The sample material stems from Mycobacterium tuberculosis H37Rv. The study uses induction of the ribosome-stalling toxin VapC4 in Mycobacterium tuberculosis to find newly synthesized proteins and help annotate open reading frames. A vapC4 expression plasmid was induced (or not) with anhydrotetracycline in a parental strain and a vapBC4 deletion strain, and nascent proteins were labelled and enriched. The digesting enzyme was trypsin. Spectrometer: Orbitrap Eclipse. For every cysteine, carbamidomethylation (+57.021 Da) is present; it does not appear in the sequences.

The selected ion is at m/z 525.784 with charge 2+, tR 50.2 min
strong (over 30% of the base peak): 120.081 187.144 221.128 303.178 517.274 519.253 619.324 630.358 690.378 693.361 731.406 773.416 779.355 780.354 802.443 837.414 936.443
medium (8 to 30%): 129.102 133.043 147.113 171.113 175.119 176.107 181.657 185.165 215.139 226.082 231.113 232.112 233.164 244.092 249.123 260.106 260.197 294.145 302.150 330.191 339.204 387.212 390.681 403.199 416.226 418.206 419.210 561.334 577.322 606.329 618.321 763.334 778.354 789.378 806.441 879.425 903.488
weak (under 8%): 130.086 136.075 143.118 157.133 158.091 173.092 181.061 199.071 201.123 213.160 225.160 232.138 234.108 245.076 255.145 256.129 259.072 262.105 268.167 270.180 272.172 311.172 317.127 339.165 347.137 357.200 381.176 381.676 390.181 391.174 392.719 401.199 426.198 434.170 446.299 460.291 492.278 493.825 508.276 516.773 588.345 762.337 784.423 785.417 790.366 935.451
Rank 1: FTATITGSPR, 0.99
Chemical formula: C46H75N13O15 | Calculated mass: 1049.5506 Da | Explained intensity: 30% | Cleavages seen: 8 of 9 | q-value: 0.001 | Protein: 5-methyltetrahydropteroyltriglutamate--homocysteine methyltransferase (metE, P9WK07) | Residues: 10-19 | Species: Mycobacterium tuberculosis | Measured neutral mass: 1049.553 Da | Termini: one end was not made by the enzyme | Stretches of unproven order: G7-S8
Annotation:
175.119,y1
272.172,y2
416.226,y4
517.274,y5
630.358,y6
731.406,y7
802.443,y8
903.488,y9
249.123,b2
158.091,y1-NH3
255.145,y2-NH3
357.200,y7-H2O++
785.417,y8-NH3
392.719,y8-H2O++
231.113,b2-H2O
302.150,b3-H2O
403.199,b4-H2O
221.128,a2
516.773,parent-H2O++
120.081,F immonium